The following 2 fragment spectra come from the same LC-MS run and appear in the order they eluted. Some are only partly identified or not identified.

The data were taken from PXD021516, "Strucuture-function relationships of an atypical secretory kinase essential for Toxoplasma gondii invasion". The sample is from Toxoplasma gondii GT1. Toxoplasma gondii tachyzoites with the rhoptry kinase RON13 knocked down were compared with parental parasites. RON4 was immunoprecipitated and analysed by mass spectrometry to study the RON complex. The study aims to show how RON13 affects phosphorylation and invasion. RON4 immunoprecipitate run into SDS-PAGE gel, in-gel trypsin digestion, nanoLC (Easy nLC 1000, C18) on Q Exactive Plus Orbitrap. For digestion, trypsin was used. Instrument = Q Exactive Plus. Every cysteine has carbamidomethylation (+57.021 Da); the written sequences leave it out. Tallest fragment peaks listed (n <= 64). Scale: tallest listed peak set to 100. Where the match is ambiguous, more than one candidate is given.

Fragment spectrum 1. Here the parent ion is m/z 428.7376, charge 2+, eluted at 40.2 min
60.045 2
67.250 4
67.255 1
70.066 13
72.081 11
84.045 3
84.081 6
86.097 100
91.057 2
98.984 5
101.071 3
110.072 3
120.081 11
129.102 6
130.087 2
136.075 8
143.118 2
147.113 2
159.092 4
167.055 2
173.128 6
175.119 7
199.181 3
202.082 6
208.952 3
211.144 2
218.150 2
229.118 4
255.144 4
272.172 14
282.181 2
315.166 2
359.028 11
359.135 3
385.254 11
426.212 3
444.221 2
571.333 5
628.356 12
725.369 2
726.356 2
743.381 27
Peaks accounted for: Imm-P at 70.066 | Imm-E-H2O at 84.045 | Imm-L/I at 86.097 | y1 at 175.119 | b2 at 229.118 | y2-NH3 at 255.144 | y2 at 272.172 | y5 at 628.356 | y6-H2O at 725.369 | y6-NH3 at 726.356 | y6 at 743.381
Putative IDs:
  IDREAPR (confidence 40%)

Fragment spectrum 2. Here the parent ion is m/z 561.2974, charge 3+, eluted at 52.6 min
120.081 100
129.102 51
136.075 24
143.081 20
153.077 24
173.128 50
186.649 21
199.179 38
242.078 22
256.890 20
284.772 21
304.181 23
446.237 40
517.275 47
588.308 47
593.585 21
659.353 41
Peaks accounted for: a2 at 199.179 | y4 at 446.237 | y5 at 517.275 | y6 at 588.308 | y7 at 659.353
Putative IDs:
  LLEGPLEAAEAAAEAAR (confidence 90%)
Error: +1.3 ppm | Order not shown by the fragments: L1-E10, E14-R17